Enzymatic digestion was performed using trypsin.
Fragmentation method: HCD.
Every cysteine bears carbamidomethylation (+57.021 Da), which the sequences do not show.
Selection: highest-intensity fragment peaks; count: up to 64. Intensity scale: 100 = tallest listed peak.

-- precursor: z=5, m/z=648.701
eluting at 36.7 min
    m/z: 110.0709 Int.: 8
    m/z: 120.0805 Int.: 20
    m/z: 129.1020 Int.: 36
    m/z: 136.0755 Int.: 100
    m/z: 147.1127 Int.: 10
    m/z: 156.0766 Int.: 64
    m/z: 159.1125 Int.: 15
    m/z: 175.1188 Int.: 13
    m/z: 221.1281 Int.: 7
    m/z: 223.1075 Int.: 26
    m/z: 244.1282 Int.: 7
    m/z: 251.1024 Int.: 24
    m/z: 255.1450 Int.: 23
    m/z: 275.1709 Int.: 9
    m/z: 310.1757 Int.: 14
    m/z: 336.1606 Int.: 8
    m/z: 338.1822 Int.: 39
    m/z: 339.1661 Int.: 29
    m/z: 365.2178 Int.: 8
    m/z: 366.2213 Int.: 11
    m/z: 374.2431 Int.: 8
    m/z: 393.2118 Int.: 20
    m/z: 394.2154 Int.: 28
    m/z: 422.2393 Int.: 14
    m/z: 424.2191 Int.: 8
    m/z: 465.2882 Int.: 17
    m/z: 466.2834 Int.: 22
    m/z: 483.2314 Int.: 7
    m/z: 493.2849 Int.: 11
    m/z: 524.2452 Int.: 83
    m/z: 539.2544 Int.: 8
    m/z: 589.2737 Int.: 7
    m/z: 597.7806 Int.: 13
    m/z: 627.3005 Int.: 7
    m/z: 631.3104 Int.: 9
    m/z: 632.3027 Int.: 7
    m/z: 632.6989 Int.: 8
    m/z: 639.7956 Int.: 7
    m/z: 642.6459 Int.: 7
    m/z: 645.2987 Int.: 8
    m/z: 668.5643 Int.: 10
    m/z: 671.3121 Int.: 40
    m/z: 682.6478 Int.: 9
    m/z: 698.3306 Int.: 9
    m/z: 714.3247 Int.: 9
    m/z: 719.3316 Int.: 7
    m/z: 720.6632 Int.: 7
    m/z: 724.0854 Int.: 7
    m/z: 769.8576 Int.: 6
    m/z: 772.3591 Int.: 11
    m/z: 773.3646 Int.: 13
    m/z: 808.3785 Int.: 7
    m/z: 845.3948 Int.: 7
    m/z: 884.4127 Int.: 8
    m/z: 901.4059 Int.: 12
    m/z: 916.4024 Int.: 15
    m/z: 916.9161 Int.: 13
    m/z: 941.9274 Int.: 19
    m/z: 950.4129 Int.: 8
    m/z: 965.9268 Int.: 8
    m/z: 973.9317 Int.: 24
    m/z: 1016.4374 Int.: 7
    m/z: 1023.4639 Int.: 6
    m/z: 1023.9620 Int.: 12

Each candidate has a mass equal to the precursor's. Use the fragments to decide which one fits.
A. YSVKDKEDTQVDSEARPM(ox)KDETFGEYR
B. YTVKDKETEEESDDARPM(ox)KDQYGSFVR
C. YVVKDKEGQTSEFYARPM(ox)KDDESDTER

Candidate A: YSVKDKEDTQVDSEARPM(ox)KDETFGEYR.

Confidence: confident, 99%
Annotated peaks: 136.0755 imm(Y); 524.2452 y4; 671.3121 y5; 338.1822 y2; 223.1075 a2; 251.1024 b2; 973.9317 y16(2+); 120.0805 imm(F); 941.9274 y16-CH4SO(2+); 175.1188 y1; 597.7806 b10(2+); 1023.9620 y17(2+) isotope; 901.4059 y7; 772.3591 y6; 682.6478 y17(3+); 539.2544 y13(3+); 645.2987 prec-NH3(5+); 336.1606 y5(2+); 808.3785 y13(2+); 1016.4374 y8; 483.2314 b8(2+); 589.2737 b10-NH3(2+); 244.1282 internal-KD; 1023.4639 y17(2+)